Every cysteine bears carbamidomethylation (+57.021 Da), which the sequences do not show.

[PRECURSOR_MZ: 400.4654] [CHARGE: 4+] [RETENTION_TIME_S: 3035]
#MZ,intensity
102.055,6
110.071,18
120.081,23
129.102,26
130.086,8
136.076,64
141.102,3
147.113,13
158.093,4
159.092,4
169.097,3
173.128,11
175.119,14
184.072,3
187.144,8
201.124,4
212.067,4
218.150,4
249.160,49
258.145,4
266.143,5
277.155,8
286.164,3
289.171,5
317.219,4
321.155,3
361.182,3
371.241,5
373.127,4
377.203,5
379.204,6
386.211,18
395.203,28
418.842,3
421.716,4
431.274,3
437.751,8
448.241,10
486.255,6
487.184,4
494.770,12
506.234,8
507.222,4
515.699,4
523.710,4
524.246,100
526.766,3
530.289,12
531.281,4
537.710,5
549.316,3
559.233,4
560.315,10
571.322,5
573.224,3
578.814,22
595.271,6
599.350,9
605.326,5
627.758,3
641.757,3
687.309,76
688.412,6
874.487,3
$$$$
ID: NNTIPANWKEQKR
How sure: 99%
Alternative assignments: none found
Modifications: none; Chemical formula: C69H111N23O21; Calculated monoisotopic mass: 1597.8325 Da; Mass error: +0.0 ppm; Share of listed intensity explained: 18%; From protein: Mitochondrial inner membrane m-AAA protease component YTA12 (YTA12, P40341); Residues: 86-98; Neutral mass: 1597.832 Da; Residues the ladder does not order: N1-I4, Q11-K12
Peak identities:
E immonium	102.055
y1-17	158.093
W immonium	159.092
y1	175.119
b2-17	212.067
y9^3	386.211
y3	431.274
y6^2	437.751
y7-17^2	486.255
y7^2	494.770
y8^2	530.289
y4	560.315
y9^2	578.814
y5	688.412
y6	874.487

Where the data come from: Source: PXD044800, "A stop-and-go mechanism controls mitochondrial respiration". The specimen is from Saccharomyces cerevisiae. The proteins had been digested by trypsin. The experiment used Orbitrap Exploris 480 as its mass spectrometer.